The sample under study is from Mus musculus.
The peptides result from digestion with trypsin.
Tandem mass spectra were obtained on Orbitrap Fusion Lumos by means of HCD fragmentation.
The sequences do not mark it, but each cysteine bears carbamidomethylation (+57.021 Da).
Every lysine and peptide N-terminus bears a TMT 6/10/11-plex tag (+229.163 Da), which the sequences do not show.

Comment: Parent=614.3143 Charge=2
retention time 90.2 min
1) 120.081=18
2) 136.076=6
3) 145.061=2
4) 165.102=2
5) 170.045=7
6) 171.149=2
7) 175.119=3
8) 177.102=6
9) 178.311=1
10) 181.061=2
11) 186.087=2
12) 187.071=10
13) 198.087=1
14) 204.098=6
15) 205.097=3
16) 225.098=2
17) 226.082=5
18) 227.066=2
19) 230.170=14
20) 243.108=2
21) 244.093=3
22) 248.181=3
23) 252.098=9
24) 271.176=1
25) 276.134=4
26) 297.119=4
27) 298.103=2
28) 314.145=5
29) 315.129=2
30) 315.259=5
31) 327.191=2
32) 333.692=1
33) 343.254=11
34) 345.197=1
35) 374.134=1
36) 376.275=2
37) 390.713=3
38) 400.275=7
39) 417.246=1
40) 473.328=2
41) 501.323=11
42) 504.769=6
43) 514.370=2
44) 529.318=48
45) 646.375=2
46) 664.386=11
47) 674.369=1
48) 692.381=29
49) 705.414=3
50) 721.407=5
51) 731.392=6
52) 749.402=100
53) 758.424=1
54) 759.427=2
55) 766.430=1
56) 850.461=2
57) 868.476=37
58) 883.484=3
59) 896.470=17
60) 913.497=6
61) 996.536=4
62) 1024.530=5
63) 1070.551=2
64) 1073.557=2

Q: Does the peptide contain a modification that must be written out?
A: No, there is none to report.

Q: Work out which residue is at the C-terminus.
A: Alanine, symbol A.

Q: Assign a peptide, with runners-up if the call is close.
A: LGEYGFQNA
Estimated confidence: confident

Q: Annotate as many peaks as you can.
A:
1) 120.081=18 [immonium F]
2) 136.076=6 [immonium Y]
3) 145.061=2 [n/a]
4) 165.102=2 [n/a]
5) 170.045=7 [n/a]
6) 171.149=2 [n/a]
7) 175.119=3 [n/a]
8) 177.102=6 [int GF-CO]
9) 178.311=1 [n/a]
10) 181.061=2 [n/a]
11) 186.087=2 [y2-H2O]
12) 187.071=10 [y2-NH3]
13) 198.087=1 [n/a]
14) 204.098=6 [y2]
15) 205.097=3 [int GF]
16) 225.098=2 [n/a]
17) 226.082=5 [n/a]
18) 227.066=2 [n/a]
19) 230.170=14 [tag ion]
20) 243.108=2 [int QN]
21) 244.093=3 [n/a]
22) 248.181=3 [n/a]
23) 252.098=9 [n/a]
24) 271.176=1 [n/a]
25) 276.134=4 [int FQ]
26) 297.119=4 [n/a]
27) 298.103=2 [n/a]
28) 314.145=5 [y3-H2O]
29) 315.129=2 [y3-NH3]
30) 315.259=5 [a1]
31) 327.191=2 [n/a]
32) 333.692=1 [n/a]
33) 343.254=11 [b1]
34) 345.197=1 [n/a]
35) 374.134=1 [n/a]
36) 376.275=2 [n/a]
37) 390.713=3 [n/a]
38) 400.275=7 [b2]
39) 417.246=1 [n/a]
40) 473.328=2 [n/a]
41) 501.323=11 [a3]
42) 504.769=6 [n/a]
43) 514.370=2 [n/a]
44) 529.318=48 [b3]
45) 646.375=2 [n/a]
46) 664.386=11 [a4]
47) 674.369=1 [b4-H2O]
48) 692.381=29 [b4]
49) 705.414=3 [n/a]
50) 721.407=5 [a5]
51) 731.392=6 [b5-H2O]
52) 749.402=100 [b5]
53) 758.424=1 [n/a]
54) 759.427=2 [n/a]
55) 766.430=1 [n/a]
56) 850.461=2 [n/a]
57) 868.476=37 [a6]
58) 883.484=3 [n/a]
59) 896.470=17 [b6]
60) 913.497=6 [n/a]
61) 996.536=4 [a7]
62) 1024.530=5 [b7]
63) 1070.551=2 [n/a]
64) 1073.557=2 [n/a]

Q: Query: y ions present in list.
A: y2.

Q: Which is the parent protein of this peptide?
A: Albumin (Alb, P07724), residues 422 to 430 (shared; other genes: 1).